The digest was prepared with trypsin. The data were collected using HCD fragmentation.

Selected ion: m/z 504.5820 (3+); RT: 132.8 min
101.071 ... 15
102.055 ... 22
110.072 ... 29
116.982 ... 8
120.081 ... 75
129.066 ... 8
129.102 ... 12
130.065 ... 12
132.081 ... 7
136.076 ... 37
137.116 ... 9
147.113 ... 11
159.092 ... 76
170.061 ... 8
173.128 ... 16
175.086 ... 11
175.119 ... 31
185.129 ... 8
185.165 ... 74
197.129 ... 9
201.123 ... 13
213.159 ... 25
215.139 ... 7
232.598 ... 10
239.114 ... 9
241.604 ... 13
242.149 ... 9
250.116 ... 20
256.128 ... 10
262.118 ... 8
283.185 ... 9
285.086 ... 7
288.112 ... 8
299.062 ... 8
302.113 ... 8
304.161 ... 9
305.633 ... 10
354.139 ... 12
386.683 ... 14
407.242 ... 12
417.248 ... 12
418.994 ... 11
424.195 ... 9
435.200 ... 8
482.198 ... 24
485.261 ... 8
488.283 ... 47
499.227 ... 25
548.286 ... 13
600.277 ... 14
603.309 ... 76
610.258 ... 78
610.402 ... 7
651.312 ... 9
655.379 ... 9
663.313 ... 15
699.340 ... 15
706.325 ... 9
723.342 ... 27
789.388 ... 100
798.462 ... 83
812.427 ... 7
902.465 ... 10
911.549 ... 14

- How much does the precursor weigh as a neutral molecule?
  It is 1510.724 Da, since (m/z − 1.00728) × 3 gives that value.

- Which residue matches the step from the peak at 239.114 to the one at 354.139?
  Measured gap 115.025 versus residue mass 115.027: a match to aspartate (D).

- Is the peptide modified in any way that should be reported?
  No, none.

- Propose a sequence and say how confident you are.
  HTDQQIWDALER
Conf.: 99%

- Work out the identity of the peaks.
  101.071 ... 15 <imm. Q>
102.055 ... 22 <imm. E>
110.072 ... 29 <imm. H>
116.982 ... 8 <?>
120.081 ... 75 <?>
129.066 ... 8 <?>
129.102 ... 12 <?>
130.065 ... 12 <?>
132.081 ... 7 <?>
136.076 ... 37 <?>
137.116 ... 9 <?>
147.113 ... 11 <?>
159.092 ... 76 <imm. W>
170.061 ... 8 <?>
173.128 ... 16 <?>
175.086 ... 11 <?>
175.119 ... 31 <y1>
185.129 ... 8 <internal AL>
185.165 ... 74 <?>
197.129 ... 9 <?>
201.123 ... 13 <?>
213.159 ... 25 <?>
215.139 ... 7 <?>
232.598 ... 10 <b4-H2O++>
239.114 ... 9 <b2>
241.604 ... 13 <b4++>
242.149 ... 9 <internal QI>
250.116 ... 20 <?>
256.128 ... 10 <?>
262.118 ... 8 <?>
283.185 ... 9 <?>
285.086 ... 7 <?>
288.112 ... 8 <?>
299.062 ... 8 <?>
302.113 ... 8 <internal WD>
304.161 ... 9 <y2>
305.633 ... 10 <b5++>
354.139 ... 12 <b3>
386.683 ... 14 <y6-NH3++>
407.242 ... 12 <?>
417.248 ... 12 <y3>
418.994 ... 11 <?>
424.195 ... 9 <?>
435.200 ... 8 <?>
482.198 ... 24 <b4>
485.261 ... 8 <?>
488.283 ... 47 <y4>
499.227 ... 25 <?>
548.286 ... 13 <?>
600.277 ... 14 <?>
603.309 ... 76 <y5>
610.258 ... 78 <b5>
610.402 ... 7 <?>
651.312 ... 9 <?>
655.379 ... 9 <?>
663.313 ... 15 <?>
699.340 ... 15 <?>
706.325 ... 9 <?>
723.342 ... 27 <b6>
789.388 ... 100 <y6>
798.462 ... 83 <?>
812.427 ... 7 <?>
902.465 ... 10 <y7>
911.549 ... 14 <?>

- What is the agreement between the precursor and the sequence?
  The calculated m/z is 504.5794, so the error is +5.1 ppm.